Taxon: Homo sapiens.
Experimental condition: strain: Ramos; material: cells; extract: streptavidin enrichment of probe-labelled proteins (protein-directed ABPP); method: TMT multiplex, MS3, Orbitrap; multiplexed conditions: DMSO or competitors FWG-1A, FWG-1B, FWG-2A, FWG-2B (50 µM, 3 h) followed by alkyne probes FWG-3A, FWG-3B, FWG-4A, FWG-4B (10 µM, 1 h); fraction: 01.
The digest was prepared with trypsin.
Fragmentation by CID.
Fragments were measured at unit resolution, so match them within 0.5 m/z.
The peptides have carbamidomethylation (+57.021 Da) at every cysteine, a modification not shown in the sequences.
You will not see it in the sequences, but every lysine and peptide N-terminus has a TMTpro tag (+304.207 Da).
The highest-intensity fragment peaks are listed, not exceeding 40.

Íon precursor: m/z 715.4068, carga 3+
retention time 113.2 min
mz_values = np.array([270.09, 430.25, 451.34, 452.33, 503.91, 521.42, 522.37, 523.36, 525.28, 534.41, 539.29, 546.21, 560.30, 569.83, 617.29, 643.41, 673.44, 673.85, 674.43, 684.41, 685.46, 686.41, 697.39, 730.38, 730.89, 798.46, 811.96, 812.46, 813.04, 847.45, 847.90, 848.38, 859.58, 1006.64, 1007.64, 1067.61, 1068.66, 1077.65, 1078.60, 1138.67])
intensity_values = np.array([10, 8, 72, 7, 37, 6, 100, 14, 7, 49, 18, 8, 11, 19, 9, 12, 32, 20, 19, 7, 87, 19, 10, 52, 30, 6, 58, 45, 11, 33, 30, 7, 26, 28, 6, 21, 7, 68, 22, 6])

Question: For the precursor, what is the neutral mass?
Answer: In daltons, 2143.199, from (m/z − 1.00728) × 3.

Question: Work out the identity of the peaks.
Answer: y1 = 451.34; y2 = 522.37; y3 = 685.46; y4 = 798.46; y7 = 1067.61; y7++ = 534.41; y8 = 1138.67; y8++ = 569.83; y9++ = 643.41; b3 = 560.30; b4 = 673.44; b5 = 859.58; b5++ = 430.25; b6 = 1006.64; b6++ = 503.91; b7 = 1077.65; b7++ = 539.29; b10++ = 673.85; b11++ = 730.38; b12++ = 811.96; b13++ = 847.45; y7-H2O++ = 525.28; y1 13C = 452.33; y2 13C = 523.36; y3 13C = 686.41; b6 13C = 1007.64; y7 13C = 1068.66; b7 13C = 1078.60

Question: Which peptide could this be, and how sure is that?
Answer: {"GVVLWM[+15.9949]APDGLYAK": "secure"}